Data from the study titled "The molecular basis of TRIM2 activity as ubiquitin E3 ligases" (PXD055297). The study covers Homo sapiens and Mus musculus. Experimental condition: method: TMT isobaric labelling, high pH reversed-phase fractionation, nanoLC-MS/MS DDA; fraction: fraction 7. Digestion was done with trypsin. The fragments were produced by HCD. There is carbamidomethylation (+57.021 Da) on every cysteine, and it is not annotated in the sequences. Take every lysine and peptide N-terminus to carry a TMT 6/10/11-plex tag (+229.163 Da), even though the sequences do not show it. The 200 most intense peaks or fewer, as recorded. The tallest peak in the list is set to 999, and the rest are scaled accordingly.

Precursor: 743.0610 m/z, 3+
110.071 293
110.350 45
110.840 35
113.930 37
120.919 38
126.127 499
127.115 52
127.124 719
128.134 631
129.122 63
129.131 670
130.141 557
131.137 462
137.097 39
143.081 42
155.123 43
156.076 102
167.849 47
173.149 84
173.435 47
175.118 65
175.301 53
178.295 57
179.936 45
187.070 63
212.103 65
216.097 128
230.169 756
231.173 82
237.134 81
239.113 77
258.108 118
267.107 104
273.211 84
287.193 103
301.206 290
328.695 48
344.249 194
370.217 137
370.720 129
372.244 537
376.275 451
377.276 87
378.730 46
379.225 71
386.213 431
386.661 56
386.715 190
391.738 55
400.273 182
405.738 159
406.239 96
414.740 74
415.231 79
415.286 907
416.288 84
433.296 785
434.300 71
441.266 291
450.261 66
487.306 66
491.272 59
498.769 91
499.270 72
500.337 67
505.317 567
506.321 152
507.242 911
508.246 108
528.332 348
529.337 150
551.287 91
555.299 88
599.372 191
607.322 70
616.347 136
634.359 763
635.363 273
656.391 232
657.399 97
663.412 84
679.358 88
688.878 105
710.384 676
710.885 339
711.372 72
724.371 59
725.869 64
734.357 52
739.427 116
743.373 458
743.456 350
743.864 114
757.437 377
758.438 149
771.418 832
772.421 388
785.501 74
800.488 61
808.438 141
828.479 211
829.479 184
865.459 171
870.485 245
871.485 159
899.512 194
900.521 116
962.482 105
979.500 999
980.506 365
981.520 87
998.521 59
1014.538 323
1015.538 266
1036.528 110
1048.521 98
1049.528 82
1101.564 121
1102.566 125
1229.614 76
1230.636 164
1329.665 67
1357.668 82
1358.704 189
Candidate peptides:
- GLQAGTAADSQQVHEEK (99%)
Elemental formula: C88[13C]8H157N25[15N]2O33
Theoretical neutral mass: 2226.1646 Da
Matched intensity: 52%
Backbone bonds with an ion: 15 of 16
Protein: Fanconi anemia group D2 protein homolog (Fancd2, Q80V62)
Taxon: Mus musculus
Precursor neutral mass: 2226.161 Da
Interpreted peaks: 110.071 [immonium H]; 126.127 [reporter ion]; 127.124 [reporter ion]; 128.134 [reporter ion]; 129.131 [reporter ion]; 130.141 [reporter ion]; 131.137 [reporter ion]; 230.169 [cleaved tag]; 231.173 [cleaved tag iso1]; 258.108 [int. AAD]; 287.193 [b1]; 376.275 [y1]; 377.276 [y1 iso1]; 386.213 [y4^2+]; 386.715 [y4^2+ iso1]; 400.273 [b2]; 487.306 [y2-H2O]; 500.337 [a3]; 505.317 [y2]; 506.321 [y2 iso1]; 528.332 [b3]; 529.337 [b3 iso1]; 599.372 [b4]; 607.322 [y8^2+]; 616.347 [y3-H2O]; 634.359 [y3]; 635.363 [y3 iso1]; 656.391 [b5]; 657.399 [b5 iso1]; 739.427 [b6-H2O]; 757.437 [b6]; 758.438 [b6 iso1]; 771.418 [y4]; 772.421 [y4 iso1]; 828.479 [b7]; 829.479 [b7 iso1]; 870.485 [y5]; 871.485 [y5 iso1]; 899.512 [b8]; 900.521 [b8 iso1]; 962.482 [y16-NH3^2+]; 1014.538 [b9]; 1015.538 [b9 iso1]; 1101.564 [b10]; 1102.566 [b10 iso1]